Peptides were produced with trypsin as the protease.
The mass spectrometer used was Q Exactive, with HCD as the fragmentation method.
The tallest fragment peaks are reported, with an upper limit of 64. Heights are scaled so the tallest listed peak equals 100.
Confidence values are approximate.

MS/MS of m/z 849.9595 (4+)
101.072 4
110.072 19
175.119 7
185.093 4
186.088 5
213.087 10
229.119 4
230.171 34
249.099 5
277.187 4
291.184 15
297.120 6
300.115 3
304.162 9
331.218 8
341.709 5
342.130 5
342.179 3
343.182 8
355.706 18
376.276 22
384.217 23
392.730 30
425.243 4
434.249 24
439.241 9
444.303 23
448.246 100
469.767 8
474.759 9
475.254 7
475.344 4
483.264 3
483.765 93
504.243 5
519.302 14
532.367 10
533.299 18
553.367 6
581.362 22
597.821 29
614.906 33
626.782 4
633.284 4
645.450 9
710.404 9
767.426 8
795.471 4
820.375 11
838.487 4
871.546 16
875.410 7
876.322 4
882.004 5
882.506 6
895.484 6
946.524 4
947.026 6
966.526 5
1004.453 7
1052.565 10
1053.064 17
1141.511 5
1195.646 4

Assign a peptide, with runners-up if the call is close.
[+229.1629]-TLHEGQAVEVPDESSSSADK[+229.1629]PELGVK[+229.1629]
Assignment confidence: very high, 99%

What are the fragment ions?
101.072: imm Q
110.072: imm H
185.093: internal-PD-CO
186.088: internal-GQ
213.087: internal-PD
229.119: internal-VE
230.171: intact tag
291.184: b(3)^2+
331.218: b(1)
342.130: internal-PDE
355.706: b(4)^2+
376.276: y(1)
384.217: b(5)^2+
425.243: internal-VEVP
439.241: b(6)-H2O^2+
444.303: b(2)
448.246: b(6)^2+
474.759: b(7)-H2O^2+
475.254: b(7)-NH3^2+
475.344: y(2)
483.765: b(7)^2+
532.367: y(3)
533.299: b(8)^2+
553.367: a(3)
581.362: b(3)
597.821: b(9)^2+
614.906: y(7)^2+
645.450: y(4)
710.404: b(4)
767.426: b(5)
838.487: y(12)^2+
871.546: y(6)
882.004: y(13)^2+
882.506: y(13)^2+ M+1
895.484: b(6)
946.524: y(14)^2+
947.026: y(14)^2+ M+1
966.526: b(7)
1052.565: y(16)^2+
1053.064: y(16)^2+ M+1

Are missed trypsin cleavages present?
None present.

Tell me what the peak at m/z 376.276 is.
Peak at m/z 376.276, assigned y(1): the last residue (K), charge 1+.